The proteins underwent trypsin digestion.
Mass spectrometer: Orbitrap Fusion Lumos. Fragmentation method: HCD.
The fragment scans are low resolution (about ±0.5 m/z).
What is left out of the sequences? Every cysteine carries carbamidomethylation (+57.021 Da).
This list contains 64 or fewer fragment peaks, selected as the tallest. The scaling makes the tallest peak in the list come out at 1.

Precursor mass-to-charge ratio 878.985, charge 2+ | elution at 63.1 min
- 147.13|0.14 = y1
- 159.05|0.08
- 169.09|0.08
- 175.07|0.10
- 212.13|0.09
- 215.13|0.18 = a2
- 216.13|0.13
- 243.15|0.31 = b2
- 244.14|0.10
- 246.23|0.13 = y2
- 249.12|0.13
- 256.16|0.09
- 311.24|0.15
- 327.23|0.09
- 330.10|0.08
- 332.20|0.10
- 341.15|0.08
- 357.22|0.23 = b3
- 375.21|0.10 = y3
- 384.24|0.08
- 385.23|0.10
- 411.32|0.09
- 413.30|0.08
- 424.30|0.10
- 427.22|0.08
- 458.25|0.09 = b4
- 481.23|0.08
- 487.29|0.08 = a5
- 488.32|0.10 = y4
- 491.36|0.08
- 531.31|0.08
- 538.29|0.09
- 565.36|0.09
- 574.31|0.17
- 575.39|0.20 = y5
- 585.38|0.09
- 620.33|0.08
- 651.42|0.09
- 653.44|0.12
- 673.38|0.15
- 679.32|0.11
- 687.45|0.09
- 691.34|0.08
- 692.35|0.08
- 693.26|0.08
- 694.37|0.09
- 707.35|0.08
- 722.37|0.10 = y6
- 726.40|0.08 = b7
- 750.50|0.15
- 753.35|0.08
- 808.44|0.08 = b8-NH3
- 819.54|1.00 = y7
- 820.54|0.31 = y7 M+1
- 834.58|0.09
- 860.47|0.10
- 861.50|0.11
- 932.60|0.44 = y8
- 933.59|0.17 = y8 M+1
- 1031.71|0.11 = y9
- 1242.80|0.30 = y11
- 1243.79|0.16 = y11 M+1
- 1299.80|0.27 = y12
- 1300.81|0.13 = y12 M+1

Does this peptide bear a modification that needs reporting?
No modification to report.

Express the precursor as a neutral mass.
1755.955 Da, obtained as 2 × (m/z − 1.00728).

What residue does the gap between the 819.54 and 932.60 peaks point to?
It works out to 113.06, which fits leucine or isoleucine (L/I) (residue mass 113.08).

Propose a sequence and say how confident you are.
- IENTGPNVLPFSIEVK (99%)

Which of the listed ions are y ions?
y1, y2, y3, y4, y5, y6, y7, y8, y9, y11 and y12.

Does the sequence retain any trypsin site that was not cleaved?
No.

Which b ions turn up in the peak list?
b2, b3, b4 and b7.

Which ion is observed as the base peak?
The m/z 819.54 peak is y7, meaning the last 7 residues (PFSIEVK), charge 1+.